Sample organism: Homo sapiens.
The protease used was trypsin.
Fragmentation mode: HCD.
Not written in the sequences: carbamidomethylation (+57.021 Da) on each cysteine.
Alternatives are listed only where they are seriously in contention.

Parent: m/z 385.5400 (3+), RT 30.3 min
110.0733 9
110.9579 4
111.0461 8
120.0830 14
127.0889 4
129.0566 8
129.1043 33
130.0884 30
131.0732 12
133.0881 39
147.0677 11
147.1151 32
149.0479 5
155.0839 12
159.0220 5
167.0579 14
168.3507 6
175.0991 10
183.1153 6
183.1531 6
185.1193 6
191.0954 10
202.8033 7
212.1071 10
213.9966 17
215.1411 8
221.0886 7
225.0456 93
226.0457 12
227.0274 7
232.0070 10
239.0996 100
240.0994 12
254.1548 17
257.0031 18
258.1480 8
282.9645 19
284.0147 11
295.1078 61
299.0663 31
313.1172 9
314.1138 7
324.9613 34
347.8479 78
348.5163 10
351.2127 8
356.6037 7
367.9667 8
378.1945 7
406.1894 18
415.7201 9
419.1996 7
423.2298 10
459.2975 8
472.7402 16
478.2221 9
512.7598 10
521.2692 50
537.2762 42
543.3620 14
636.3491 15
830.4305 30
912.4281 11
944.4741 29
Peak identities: 147.1151 y1 +K; 423.2298 y3 +FE; 537.2762 y4 +N; 636.3491 y5 +V; 830.4305 y7 +GH; 415.7201 y7(2+); 944.4741 y8 +N; 472.7402 y8(2+); 521.2692 y9(2+) +P; 347.8479 y9(3+); 129.1043 y1-18; 130.0884 y1-17; 258.1480 y2-18; 512.7598 y9-17(2+); 183.1531 a2; 406.1894 internal-PNGH; 110.0733 Imm-H; 120.0830 Imm-F
Hits:
#1 LPNGHVNFEK: 0.99
Matched intensity: 37%